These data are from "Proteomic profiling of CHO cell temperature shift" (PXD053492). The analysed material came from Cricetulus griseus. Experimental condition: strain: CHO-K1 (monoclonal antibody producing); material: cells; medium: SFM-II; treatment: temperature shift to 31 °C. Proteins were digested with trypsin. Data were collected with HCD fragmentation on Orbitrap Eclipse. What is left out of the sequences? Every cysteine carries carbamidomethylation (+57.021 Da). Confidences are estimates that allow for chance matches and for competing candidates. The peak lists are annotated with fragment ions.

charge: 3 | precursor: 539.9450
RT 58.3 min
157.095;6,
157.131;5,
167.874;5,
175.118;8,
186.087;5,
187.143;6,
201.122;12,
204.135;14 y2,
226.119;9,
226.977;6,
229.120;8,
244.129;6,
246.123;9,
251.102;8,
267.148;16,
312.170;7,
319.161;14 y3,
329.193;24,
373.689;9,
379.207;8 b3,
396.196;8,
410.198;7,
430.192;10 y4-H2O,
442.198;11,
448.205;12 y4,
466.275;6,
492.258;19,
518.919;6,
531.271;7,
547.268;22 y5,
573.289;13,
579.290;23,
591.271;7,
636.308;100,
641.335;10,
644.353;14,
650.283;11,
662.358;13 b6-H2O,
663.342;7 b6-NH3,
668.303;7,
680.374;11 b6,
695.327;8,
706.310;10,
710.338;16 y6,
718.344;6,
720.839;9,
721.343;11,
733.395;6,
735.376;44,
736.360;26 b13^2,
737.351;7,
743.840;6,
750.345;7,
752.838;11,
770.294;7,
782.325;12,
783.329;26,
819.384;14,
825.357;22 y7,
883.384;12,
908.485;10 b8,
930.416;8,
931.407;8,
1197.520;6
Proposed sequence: IQHLSTIDYVEDGK (fairly confident, 90%)
Precursor error: +5.3 ppm
Bonds covered: 9 of 13
Neutral mass: 1616.813 Da
Order not shown by the fragments: I1-H3, L4-T6
Looks chimeric with: IDKTDYM[Oxidation]VGSYGPR, 3+, precursor 539.92. Ions: y1 175.118, b2 229.120, y3 329.193, y4 492.258, b5 573.289, y5 579.290, y6 636.308, y7 735.376, b7 883.384